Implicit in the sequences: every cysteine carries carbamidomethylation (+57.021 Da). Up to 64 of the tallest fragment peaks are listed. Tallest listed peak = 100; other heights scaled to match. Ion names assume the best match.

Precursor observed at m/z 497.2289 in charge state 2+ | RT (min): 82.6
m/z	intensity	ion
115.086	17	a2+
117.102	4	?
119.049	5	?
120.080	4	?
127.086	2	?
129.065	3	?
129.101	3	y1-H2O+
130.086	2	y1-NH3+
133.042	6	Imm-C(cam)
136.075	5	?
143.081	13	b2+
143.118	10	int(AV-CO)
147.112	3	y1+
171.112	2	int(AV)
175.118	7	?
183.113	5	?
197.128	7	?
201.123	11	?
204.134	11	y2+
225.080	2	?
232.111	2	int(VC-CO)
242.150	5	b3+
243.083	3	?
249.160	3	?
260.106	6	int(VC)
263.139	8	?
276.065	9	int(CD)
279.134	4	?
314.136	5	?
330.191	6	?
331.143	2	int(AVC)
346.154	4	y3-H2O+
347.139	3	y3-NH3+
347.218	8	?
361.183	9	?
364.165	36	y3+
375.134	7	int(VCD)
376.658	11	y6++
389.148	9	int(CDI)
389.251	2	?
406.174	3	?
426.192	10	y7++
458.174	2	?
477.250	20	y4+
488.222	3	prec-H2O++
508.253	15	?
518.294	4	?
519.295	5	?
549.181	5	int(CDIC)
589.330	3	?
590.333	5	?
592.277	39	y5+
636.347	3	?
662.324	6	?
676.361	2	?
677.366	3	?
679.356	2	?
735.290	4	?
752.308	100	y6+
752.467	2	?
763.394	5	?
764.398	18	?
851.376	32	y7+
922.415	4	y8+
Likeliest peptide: AAVCDICGK
Probability correct: 99%
Alternatives: none
Precursor error: +1.3 ppm; Cleavages seen: 8 of 8; Species: Mycobacterium tuberculosis; Precursor neutral mass: 992.443 Da
Likely also present: EVSSAEITR/2 at m/z 496.26, with 175.118 -> y1+, 389.251 -> y3+, 518.294 -> y4+, 589.330 -> y5+, 676.361 -> y6+, 763.394 -> y7+

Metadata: Source species: Mycobacterium tuberculosis H37Rv. Digestion was done with trypsin. The mass spectrometer used for acquisition was Orbitrap Eclipse.